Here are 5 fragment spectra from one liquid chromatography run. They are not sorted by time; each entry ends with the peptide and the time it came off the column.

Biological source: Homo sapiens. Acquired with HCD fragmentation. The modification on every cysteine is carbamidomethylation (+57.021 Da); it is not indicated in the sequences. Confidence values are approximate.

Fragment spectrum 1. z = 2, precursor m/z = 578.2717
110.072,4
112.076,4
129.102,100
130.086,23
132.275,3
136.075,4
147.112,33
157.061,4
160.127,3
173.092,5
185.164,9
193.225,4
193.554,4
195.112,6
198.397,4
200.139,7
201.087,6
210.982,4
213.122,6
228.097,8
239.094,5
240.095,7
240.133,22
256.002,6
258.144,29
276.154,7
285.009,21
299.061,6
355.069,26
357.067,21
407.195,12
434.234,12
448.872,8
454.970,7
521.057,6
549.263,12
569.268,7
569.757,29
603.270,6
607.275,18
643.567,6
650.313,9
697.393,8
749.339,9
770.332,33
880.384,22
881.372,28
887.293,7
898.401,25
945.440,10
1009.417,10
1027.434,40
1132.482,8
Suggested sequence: KEQYAEMEK (99%)
Peak annotations:
147.11 y1
276.15 y2
407.20 y3
607.28 y5
770.33 y6
898.40 y7
1027.43 y8
258.14 b2
549.26 b4
749.34 b6
880.38 b7
1009.42 b8
129.10 y1-18
130.09 y1-17
881.37 y7-17
240.13 b2-18
603.27 b5-17
569.27 precursor-18^2+
569.76 precursor-17^2+
173.09 internal AE-28
201.09 internal AE
136.08 imm(Y)
Eluted at 27.7 min

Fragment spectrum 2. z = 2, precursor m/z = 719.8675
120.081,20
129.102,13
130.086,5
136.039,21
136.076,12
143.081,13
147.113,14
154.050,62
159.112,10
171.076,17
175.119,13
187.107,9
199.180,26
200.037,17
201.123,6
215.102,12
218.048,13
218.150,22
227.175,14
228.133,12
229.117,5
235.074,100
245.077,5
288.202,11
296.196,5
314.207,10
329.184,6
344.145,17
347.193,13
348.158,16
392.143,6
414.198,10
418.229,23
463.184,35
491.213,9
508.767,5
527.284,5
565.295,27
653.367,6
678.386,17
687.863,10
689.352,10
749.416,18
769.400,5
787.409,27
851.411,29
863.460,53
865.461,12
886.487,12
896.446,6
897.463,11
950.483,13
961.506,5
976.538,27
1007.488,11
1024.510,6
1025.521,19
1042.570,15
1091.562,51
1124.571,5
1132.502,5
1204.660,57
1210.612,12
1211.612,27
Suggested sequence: SM(+15.99)LDINALFAEAK (99%)
Peak annotations:
147.11 y1
218.15 y2
347.19 y3
418.23 y4
565.30 y5
678.39 y6
749.42 y7
863.46 y8
976.54 y9
1091.56 y10
1204.66 y11
235.07 b2
348.16 b3
463.18 b4
129.10 y1-18
130.09 y1-17
201.12 y2-17
329.18 y3-18
171.08 b2-64
687.86 precursor-64^2+
228.13 internal IN
229.12 internal LD
414.20 internal DINA
120.08 imm(F)
Eluted at 50.4 min

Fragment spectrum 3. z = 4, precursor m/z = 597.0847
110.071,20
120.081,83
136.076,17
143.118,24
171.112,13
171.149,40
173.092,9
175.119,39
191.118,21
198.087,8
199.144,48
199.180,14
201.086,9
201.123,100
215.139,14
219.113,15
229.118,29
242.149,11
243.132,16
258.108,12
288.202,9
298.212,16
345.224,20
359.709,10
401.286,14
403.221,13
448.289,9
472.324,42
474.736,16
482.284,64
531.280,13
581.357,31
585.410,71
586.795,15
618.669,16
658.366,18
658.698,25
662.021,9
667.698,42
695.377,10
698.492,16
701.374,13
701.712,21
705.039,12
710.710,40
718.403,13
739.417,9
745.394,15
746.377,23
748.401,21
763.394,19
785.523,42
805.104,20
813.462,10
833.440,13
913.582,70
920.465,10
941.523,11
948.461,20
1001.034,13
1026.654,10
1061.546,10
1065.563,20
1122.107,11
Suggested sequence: GLLEFLRPAVQQLDSHVHAVR (99%)
Peak annotations:
175.12 y1
345.22 y3
482.28 y4
581.36 y5
718.40 y6
359.71 y6^2+
403.22 y7^2+
920.47 y8
658.37 y17^3+
701.37 y18^3+
171.11 b2
143.12 a2
110.07 imm(H)
120.08 imm(F)
658.70 y17^3+ iso1
701.71 y18^3+ iso1
Eluted at 59.1 min

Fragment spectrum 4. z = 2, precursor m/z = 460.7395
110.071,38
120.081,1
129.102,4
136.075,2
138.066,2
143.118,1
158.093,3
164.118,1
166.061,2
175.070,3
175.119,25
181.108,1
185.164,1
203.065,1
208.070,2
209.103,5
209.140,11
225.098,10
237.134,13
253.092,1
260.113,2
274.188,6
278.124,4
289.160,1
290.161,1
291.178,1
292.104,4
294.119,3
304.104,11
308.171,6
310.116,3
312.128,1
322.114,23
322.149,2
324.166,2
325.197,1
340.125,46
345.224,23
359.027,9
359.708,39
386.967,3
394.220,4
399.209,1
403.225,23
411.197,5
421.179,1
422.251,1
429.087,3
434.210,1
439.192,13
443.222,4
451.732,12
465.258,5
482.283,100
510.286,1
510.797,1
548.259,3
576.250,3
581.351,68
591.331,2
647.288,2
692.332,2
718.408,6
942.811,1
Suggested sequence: DSHVHAVR (99%)
Peak annotations:
175.12 y1
274.19 y2
345.22 y3
482.28 y4
581.35 y5
291.18 y5^2+
718.41 y6
359.71 y6^2+
403.23 y7^2+
203.07 b2
340.13 b3
439.19 b4
576.25 b5
647.29 b6
158.09 y1-17
465.26 y4-17
394.22 y7-18^2+
322.11 b3-18
421.18 b4-18
175.07 a2
312.13 a3
411.20 a4
548.26 a5
451.73 precursor-18^2+
181.11 internal HA-28
209.10 internal HA
209.14 internal HV-28
225.10 internal SH
237.13 internal HV
308.17 internal VHA
324.17 internal SHV
110.07 imm(H)
Eluted at 30.3 min

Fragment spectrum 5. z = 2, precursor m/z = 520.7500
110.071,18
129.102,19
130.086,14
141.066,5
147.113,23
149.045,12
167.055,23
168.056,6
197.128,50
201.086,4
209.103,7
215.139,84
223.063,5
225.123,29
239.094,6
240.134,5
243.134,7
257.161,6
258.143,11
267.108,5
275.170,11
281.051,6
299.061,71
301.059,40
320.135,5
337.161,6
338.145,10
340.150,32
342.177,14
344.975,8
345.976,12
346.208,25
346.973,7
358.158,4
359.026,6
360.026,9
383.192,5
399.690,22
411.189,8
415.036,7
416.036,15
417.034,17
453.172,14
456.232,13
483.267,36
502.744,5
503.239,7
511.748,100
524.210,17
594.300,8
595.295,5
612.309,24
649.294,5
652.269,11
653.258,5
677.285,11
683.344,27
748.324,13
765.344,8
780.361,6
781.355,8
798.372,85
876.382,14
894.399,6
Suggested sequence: ELDAEHAQK (90%)
Peak annotations:
147.11 y1
275.17 y2
346.21 y3
483.27 y4
612.31 y5
683.34 y6
342.18 y6^2+
798.37 y7
399.69 y7^2+
456.23 y8^2+
243.13 b2
358.16 b3
894.40 b8
129.10 y1-18
130.09 y1-17
257.16 y2-18
258.14 y2-17
594.30 y5-18
780.36 y7-18
225.12 b2-18
340.15 b3-18
411.19 b4-18
677.29 b6-18
748.32 b7-18
876.38 b8-18
215.14 a2
511.75 precursor-18^2+
201.09 internal AE
209.10 internal HA
267.11 internal EH
320.14 internal AEH-18
337.16 internal HAQ
338.15 internal AEH
453.17 internal DAEH
110.07 imm(H)
Eluted at 23.3 min